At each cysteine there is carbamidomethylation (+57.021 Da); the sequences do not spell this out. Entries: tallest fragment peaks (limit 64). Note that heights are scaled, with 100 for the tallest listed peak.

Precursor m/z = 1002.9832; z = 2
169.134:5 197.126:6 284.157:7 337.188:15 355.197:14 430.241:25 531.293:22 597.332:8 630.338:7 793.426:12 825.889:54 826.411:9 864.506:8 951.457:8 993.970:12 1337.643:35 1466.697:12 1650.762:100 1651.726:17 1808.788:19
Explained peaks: 169.134 (a2); 197.126 (b2); 284.157 (b3); 337.188 (b4-H2O); 355.197 (b4); 430.241 (y4); 531.293 (y5); 793.426 (y7); 825.889 (y16^2); 826.411 (b9); 993.970 (parent-H2O^2); 1337.643 (y13); 1466.697 (y14); 1650.762 (y16)
Peptide matches:
#1 PVSAPSEGTNNSAYVTPSAR 90%
Calculated monoisotopic mass: 2003.9548 Da | Precursor error: -1.5 ppm | Matched intensity: 83% | Cleavages seen: 9 of 19 | Measured neutral mass: 2003.952 Da

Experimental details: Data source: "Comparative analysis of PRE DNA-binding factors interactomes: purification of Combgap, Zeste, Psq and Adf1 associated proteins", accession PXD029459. Organism: Drosophila melanogaster. Sample conditions: strain: S2 cells; material: nuclear extract; extract: immunoprecipitation eluate. The enzyme used for digestion was trypsin. The mass spectrometer was Orbitrap Fusion Lumos.